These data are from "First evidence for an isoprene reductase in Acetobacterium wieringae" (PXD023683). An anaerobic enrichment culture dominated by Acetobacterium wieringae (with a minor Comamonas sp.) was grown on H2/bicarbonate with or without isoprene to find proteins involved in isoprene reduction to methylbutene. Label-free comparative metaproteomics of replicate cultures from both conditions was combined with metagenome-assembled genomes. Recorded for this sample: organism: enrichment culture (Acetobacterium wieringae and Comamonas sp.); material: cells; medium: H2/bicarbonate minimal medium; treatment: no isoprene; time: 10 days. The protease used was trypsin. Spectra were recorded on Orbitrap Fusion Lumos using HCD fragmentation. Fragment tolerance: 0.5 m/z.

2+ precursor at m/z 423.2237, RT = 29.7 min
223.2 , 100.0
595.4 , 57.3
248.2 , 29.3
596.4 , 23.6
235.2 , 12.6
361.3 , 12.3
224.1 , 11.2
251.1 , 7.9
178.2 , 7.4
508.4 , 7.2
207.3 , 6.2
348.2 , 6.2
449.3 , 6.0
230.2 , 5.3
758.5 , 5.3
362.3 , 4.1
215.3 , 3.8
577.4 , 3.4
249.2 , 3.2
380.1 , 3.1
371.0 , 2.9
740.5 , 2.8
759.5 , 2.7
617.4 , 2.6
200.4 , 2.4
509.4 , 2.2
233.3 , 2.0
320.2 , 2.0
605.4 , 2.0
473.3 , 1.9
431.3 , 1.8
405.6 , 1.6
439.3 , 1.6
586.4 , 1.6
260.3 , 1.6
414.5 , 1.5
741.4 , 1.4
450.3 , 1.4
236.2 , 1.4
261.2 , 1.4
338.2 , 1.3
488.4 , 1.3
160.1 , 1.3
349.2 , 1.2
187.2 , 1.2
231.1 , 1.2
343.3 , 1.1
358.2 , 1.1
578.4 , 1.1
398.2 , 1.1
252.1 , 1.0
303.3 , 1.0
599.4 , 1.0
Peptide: SYSFITK
Confidence: almost certain, 99%
Next best: none in contention
Calculated mass: 844.4331 Da
Intensity explained: 72%
Residues the ladder does not order: T6-K7
Identified fragments: 223.2 [a2+], 230.2 [y2-H2O+], 233.3 [b2-H2O+], 248.2 [y2+], 251.1 [b2+], 320.2 [b3-H2O+], 361.3 [y3+], 362.3 [y3+ isotope], 508.4 [y4+], 509.4 [y4+ isotope], 577.4 [y5-H2O+], 595.4 [y5+], 596.4 [y5+ isotope], 740.5 [y6-H2O+], 758.5 [y6+], 759.5 [y6+ isotope]